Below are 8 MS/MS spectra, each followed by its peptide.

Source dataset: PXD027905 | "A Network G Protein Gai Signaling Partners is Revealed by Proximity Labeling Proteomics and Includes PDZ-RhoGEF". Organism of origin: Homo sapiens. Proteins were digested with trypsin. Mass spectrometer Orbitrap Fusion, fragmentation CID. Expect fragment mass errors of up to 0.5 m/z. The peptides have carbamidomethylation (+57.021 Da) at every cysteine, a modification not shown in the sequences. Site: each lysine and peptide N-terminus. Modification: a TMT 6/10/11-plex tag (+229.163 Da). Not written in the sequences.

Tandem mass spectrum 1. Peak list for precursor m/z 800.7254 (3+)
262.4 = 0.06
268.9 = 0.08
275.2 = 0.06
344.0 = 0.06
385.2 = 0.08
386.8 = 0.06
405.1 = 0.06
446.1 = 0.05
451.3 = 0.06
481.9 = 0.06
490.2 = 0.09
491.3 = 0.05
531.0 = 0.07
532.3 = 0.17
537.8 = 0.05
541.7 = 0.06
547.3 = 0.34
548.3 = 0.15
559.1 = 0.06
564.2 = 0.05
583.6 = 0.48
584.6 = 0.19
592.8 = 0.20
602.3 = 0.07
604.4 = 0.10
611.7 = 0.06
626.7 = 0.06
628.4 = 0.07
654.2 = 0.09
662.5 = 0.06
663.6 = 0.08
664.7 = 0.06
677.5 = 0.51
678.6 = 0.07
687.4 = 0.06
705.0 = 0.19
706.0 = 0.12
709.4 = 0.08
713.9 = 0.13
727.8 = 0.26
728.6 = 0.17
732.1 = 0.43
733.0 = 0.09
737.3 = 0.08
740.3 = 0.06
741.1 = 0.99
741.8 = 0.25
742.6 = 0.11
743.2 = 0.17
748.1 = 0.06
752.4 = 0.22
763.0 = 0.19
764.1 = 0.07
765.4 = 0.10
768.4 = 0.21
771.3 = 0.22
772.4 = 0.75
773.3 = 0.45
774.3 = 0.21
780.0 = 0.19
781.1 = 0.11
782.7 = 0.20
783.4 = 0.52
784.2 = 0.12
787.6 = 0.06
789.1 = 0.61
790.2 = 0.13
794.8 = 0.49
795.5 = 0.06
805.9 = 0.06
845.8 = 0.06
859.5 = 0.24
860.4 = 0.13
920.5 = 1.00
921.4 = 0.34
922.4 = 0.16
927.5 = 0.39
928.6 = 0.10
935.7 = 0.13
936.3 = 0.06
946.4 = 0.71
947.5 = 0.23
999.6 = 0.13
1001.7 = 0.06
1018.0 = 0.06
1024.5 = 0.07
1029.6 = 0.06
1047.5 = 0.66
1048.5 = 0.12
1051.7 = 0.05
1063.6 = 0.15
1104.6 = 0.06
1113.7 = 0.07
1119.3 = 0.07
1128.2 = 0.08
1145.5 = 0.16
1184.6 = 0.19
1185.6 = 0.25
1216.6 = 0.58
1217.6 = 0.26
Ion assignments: [(386.8, "y(7)²⁺"), (532.3, "b(3)"), (547.3, "y(5)"), (548.3, "y(5) M+1"), (592.8, "y(11)²⁺"), (628.4, "y(12)²⁺"), (677.5, "b(12)²⁺"), (727.8, "b(13)²⁺"), (741.1, "y(15)²⁺"), (771.3, "b(14)²⁺"), (772.4, "y(7)"), (773.3, "y(7) M+1"), (794.8, "prec-H2O³⁺"), (859.5, "y(8)"), (860.4, "y(8) M+1"), (920.5, "b(7)"), (921.4, "b(7) M+1"), (927.5, "b(17)²⁺"), (946.4, "y(9)"), (947.5, "y(9) M+1"), (1029.6, "y(10)-H2O"), (1047.5, "y(10)"), (1048.5, "y(10) M+1"), (1113.7, "b(21)²⁺"), (1145.5, "b(10)"), (1184.6, "y(11)"), (1216.6, "b(11)"), (1217.6, "b(11) M+1")]
Match: SSQTGTEPGAAHTSSPQPSTSR
Assignment confidence: very high, 99%
Elemental formula: C94[13C]4H159N30[15N]O39

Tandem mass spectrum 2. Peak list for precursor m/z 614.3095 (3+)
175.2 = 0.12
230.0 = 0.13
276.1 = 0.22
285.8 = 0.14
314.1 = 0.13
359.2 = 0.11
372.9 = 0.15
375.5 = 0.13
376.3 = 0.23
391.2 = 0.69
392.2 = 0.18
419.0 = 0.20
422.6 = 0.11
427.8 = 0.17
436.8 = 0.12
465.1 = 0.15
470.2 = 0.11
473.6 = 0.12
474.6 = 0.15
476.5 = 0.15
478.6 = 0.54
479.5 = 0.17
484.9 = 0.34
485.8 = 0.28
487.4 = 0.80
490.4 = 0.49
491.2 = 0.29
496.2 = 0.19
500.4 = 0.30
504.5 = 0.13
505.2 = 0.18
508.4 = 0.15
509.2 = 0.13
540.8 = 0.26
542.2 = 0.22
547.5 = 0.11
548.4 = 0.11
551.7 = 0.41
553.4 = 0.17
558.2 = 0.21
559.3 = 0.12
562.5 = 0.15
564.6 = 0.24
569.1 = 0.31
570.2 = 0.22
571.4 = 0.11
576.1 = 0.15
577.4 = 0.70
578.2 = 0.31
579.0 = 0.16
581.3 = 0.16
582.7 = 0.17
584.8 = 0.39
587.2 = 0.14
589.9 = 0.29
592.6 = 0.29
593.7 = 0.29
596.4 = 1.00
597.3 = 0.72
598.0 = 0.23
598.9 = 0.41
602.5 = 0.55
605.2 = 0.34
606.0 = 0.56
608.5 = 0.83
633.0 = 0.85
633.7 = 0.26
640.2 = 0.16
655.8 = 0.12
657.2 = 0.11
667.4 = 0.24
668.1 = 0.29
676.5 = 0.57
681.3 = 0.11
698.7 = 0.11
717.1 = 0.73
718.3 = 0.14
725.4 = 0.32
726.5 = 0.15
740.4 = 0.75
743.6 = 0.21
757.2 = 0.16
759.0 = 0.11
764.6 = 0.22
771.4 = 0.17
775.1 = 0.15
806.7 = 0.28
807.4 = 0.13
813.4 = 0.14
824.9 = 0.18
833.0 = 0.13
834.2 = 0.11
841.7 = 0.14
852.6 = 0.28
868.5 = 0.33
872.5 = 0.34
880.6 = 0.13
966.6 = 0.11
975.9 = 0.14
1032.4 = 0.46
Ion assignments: [(175.2, "y(1)"), (276.1, "y(2)"), (359.2, "b(1)"), (391.2, "y(3)"), (392.2, "y(3) M+1"), (487.4, "b(7)²⁺"), (490.4, "y(4)"), (551.7, "b(8)²⁺"), (577.4, "y(5)"), (578.2, "y(5) M+1"), (608.5, "prec-H2O³⁺"), (633.0, "b(9)²⁺"), (676.5, "b(10)²⁺"), (717.1, "b(11)-H2O²⁺"), (740.4, "y(6)"), (743.6, "b(5)"), (868.5, "y(7)"), (872.5, "b(6)")]
Match: EPLSSETQYSVDTR
Assignment confidence: very high, 99%
Elemental formula: C75[13C]4H126N19[15N]O30

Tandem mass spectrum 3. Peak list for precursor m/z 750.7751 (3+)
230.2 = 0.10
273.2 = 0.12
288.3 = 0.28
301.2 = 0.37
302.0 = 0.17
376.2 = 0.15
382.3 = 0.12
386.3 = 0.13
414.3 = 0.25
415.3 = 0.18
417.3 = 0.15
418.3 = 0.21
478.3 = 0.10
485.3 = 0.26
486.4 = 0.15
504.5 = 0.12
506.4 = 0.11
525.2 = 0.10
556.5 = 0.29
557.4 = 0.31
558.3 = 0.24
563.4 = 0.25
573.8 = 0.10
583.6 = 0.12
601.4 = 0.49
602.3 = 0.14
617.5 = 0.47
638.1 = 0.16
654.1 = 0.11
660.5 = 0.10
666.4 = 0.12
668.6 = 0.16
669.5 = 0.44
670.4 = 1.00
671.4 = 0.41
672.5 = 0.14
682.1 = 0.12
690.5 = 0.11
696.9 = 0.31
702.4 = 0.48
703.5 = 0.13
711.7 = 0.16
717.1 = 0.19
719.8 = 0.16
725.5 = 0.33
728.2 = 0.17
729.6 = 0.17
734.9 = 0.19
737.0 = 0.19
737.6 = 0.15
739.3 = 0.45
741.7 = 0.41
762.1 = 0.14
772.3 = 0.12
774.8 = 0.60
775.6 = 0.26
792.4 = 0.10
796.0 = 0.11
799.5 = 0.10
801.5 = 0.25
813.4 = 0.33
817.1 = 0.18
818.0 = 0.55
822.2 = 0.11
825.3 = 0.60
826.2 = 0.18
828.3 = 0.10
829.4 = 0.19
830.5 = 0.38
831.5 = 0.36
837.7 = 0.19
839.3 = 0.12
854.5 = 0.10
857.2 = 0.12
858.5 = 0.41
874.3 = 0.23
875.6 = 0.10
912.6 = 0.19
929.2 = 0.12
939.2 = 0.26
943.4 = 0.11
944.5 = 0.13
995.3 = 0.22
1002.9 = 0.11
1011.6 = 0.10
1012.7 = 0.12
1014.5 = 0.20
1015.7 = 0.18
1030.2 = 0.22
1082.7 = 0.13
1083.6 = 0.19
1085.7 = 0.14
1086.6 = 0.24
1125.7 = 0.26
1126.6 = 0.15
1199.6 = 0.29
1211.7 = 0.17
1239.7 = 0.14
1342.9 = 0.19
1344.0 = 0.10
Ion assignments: [(301.2, "y(3)²⁺"), (376.2, "y(1)"), (506.4, "y(7)²⁺"), (563.4, "b(9)²⁺ or y(8)²⁺"), (601.4, "y(3)"), (602.3, "y(3) M+1"), (696.9, "y(11)²⁺"), (702.4, "y(4)"), (703.5, "y(4) M+1"), (725.5, "b(12)²⁺"), (774.8, "b(13)²⁺"), (801.5, "y(5)"), (825.3, "b(14)²⁺"), (830.5, "a(6)"), (858.5, "b(6)"), (1011.6, "y(7)"), (1125.7, "y(8) or b(9)"), (1239.7, "b(10)")]
Match: DESLALPAVNPLVTPQK
Assignment confidence: high, 90%
Elemental formula: C96[13C]8H174N22[15N]2O30

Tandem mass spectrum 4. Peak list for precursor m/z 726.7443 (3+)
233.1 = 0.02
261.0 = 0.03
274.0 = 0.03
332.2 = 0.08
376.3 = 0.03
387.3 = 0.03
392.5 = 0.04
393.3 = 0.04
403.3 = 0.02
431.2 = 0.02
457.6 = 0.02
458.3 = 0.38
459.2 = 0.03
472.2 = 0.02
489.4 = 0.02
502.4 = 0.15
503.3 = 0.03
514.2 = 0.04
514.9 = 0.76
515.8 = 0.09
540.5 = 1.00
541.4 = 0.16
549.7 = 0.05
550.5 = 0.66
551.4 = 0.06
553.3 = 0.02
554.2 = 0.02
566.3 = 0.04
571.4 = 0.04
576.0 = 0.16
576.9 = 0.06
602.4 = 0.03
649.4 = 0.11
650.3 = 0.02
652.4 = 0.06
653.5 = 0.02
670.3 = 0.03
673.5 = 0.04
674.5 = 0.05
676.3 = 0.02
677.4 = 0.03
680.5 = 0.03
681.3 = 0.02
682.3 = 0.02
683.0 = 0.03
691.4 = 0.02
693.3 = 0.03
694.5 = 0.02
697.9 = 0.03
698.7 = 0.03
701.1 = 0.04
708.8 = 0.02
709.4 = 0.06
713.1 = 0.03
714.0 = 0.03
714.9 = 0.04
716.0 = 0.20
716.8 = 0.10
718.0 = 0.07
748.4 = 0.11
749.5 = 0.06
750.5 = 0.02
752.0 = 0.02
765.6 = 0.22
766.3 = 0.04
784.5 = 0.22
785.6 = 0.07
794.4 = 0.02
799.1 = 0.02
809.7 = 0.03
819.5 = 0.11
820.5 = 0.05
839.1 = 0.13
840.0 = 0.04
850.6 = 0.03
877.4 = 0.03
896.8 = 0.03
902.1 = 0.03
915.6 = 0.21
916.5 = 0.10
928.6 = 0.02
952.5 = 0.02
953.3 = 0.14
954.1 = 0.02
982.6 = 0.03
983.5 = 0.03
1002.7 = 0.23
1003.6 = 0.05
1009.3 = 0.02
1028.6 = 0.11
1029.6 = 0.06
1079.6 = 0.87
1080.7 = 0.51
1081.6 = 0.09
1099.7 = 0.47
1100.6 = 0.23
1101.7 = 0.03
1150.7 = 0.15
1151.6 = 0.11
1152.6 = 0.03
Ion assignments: [(387.3, "y(3)"), (458.3, "b(6)²⁺"), (472.2, "b(2)"), (502.4, "y(4)"), (503.3, "y(4) M+1"), (514.9, "b(7)²⁺"), (540.5, "y(9)²⁺"), (550.5, "b(8)²⁺"), (571.4, "b(3)"), (576.0, "y(10)²⁺"), (649.4, "y(5)"), (650.3, "y(5) M+1"), (697.9, "y(12)²⁺"), (716.0, "b(11)²⁺"), (748.4, "y(6)"), (749.5, "y(6) M+1"), (765.6, "b(12)²⁺"), (784.5, "b(5)"), (785.6, "b(5) M+1"), (819.5, "y(7)"), (820.5, "y(7) M+1"), (839.1, "b(13)²⁺"), (915.6, "b(6)"), (916.5, "b(6) M+1"), (953.3, "b(15)²⁺"), (982.6, "y(8)"), (1002.7, "b(16)²⁺"), (1028.6, "b(7)"), (1029.6, "b(7) M+1"), (1079.6, "y(9)"), (1080.7, "y(9) M+1"), (1099.7, "b(8)"), (1100.6, "b(8) M+1"), (1150.7, "y(10)"), (1151.6, "y(10) M+1")]
Match: IEVVNMLAPYAVFDIVR
Assignment confidence: very high, 99%
Elemental formula: C99[13C]4H165N22[15N]O26S

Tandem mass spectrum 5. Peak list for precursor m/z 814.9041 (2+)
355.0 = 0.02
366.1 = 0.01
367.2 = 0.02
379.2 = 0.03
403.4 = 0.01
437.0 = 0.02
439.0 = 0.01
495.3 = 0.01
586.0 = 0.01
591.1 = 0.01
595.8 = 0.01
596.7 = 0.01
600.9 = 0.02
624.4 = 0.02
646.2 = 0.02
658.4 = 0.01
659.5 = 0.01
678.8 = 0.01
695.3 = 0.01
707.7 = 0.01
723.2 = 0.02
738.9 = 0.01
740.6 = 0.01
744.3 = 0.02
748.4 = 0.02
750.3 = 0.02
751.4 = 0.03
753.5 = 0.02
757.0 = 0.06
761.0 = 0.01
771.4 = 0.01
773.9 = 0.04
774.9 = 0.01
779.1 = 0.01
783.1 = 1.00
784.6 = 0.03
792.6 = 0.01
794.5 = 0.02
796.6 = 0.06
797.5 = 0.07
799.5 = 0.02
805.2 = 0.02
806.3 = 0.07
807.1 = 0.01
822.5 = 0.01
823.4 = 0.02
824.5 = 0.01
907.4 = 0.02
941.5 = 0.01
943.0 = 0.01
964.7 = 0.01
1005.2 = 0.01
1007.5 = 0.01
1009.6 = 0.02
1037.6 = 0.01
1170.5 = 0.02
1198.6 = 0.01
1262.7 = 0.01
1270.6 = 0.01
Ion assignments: [(367.2, "b(1)"), (624.4, "b(3)"), (796.6, "a(5)")]
Match: HQEAEM(+15.99)AQNAVR
Assignment confidence: high, 90%
Elemental formula: C63[13C]4H110N21[15N]O23S

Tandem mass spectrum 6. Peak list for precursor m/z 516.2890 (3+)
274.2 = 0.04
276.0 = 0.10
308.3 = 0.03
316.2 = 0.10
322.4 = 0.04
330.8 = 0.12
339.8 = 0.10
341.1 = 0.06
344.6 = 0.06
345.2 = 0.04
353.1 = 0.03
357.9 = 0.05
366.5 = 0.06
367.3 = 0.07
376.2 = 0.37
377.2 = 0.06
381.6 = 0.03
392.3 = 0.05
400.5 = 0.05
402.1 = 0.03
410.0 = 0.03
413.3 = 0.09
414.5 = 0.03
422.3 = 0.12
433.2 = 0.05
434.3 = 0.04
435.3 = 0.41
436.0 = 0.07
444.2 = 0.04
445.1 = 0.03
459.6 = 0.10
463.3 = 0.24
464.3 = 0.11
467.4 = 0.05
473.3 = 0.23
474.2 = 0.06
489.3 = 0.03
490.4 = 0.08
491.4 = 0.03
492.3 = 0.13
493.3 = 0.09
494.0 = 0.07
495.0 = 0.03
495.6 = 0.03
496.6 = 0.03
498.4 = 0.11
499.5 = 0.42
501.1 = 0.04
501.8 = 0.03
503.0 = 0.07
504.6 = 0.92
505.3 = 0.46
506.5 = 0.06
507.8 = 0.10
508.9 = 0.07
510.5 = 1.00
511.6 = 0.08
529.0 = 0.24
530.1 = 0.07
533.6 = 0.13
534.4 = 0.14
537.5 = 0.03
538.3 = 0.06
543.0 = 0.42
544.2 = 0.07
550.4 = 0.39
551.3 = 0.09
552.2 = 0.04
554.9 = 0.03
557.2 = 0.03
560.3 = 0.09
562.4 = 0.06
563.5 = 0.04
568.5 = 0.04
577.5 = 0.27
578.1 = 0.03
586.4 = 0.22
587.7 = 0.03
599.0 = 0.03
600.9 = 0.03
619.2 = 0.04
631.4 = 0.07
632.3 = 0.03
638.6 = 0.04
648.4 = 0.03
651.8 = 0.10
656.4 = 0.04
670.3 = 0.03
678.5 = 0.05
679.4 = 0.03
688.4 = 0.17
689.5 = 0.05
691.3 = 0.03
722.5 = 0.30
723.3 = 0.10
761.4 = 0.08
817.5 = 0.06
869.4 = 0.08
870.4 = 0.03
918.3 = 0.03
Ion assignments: [(276.0, "y(3)²⁺"), (339.8, "y(4)²⁺"), (376.2, "y(1)"), (377.2, "y(1) M+1"), (413.3, "y(5)²⁺"), (435.3, "b(5)²⁺"), (463.3, "y(2)"), (490.4, "b(6)-H2O²⁺"), (499.5, "b(6)²⁺"), (510.5, "prec-H2O³⁺"), (543.0, "b(7)²⁺"), (550.4, "y(3)"), (551.3, "y(3) M+1"), (577.5, "b(8)-H2O²⁺"), (586.4, "b(8)²⁺"), (678.5, "y(4)"), (722.5, "b(4)"), (723.3, "b(4) M+1"), (869.4, "b(5)"), (870.4, "b(5) M+1")]
Match: LESYFQSSK
Assignment confidence: very high, 99%
Elemental formula: C65[13C]8H113N13[15N]2O21

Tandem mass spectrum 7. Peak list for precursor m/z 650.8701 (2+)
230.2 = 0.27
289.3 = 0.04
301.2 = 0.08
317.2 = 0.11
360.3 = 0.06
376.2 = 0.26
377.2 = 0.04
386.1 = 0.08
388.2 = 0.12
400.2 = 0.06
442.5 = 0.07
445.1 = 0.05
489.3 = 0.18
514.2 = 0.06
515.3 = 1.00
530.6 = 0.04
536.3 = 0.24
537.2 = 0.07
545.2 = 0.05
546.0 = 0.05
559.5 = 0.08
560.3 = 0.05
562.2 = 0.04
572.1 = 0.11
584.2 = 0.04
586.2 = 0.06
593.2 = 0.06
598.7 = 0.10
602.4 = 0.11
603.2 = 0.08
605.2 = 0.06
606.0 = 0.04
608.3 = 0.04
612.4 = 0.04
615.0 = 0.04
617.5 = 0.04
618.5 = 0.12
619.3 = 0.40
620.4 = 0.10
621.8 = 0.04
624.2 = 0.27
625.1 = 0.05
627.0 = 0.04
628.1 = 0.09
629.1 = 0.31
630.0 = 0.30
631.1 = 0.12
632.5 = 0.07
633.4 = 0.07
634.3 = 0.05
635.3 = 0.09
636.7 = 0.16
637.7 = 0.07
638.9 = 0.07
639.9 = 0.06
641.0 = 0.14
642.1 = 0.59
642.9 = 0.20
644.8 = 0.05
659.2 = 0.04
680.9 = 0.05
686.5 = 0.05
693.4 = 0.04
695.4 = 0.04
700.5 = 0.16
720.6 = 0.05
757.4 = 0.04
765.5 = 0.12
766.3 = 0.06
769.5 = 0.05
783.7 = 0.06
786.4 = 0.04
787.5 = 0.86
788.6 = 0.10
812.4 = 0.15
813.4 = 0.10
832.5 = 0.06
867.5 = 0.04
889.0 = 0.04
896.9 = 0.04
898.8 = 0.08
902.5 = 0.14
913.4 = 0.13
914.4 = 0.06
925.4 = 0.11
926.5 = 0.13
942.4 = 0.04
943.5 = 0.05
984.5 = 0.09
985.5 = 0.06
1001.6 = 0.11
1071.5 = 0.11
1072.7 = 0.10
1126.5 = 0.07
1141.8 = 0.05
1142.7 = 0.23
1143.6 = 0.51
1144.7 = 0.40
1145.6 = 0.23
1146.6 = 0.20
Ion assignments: [(289.3, "a(1)"), (317.2, "b(1)"), (360.3, "a(2)"), (376.2, "y(1)"), (377.2, "y(1) M+1"), (388.2, "b(2)"), (489.3, "b(3)"), (536.3, "y(2)"), (537.2, "y(2) M+1"), (642.1, "prec-H2O²⁺"), (765.5, "b(5)"), (766.3, "b(5) M+1"), (812.4, "y(4)"), (913.4, "y(5)"), (914.4, "y(5) M+1"), (925.4, "b(6)"), (984.5, "y(6)"), (985.5, "y(6) M+1")]
Match: SATYICK
Assignment confidence: high, 85%
Elemental formula: C52[13C]8H99N11[15N]2O16S

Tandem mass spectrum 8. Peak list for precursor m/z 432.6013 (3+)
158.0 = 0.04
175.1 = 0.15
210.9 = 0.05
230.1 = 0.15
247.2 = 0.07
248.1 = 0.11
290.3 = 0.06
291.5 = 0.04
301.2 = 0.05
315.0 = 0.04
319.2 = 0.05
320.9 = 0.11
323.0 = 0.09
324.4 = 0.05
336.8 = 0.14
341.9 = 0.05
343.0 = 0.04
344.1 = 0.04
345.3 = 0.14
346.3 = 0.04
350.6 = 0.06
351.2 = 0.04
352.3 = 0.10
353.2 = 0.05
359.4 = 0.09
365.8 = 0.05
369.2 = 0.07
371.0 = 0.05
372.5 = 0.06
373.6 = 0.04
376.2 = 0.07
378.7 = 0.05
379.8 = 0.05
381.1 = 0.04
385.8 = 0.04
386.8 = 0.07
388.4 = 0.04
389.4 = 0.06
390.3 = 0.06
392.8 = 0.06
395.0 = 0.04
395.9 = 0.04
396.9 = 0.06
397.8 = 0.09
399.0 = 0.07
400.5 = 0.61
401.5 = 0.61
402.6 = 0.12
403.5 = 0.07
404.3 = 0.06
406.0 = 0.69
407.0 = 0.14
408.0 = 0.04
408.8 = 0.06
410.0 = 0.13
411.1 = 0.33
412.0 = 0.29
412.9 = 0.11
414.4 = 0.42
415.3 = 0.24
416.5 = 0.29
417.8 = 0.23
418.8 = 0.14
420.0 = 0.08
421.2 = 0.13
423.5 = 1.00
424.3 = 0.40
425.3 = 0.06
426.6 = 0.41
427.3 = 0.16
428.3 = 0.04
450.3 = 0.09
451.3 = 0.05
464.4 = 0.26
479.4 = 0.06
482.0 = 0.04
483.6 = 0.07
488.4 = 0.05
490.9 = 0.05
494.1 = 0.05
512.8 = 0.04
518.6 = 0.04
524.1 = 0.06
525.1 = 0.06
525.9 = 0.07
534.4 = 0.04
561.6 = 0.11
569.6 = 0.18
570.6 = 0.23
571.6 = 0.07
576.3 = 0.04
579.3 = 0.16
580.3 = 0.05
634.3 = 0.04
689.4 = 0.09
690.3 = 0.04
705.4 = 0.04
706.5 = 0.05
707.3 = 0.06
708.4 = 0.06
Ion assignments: [(175.1, "y(1)"), (352.3, "y(3)-NH3"), (369.2, "y(3)"), (426.6, "prec-H2O³⁺"), (464.4, "b(6)²⁺"), (561.6, "b(8)²⁺"), (579.3, "y(5)")]
Match: RPPHPLPPR
Assignment confidence: high, 90%
Elemental formula: C57[13C]4H99N18[15N]O12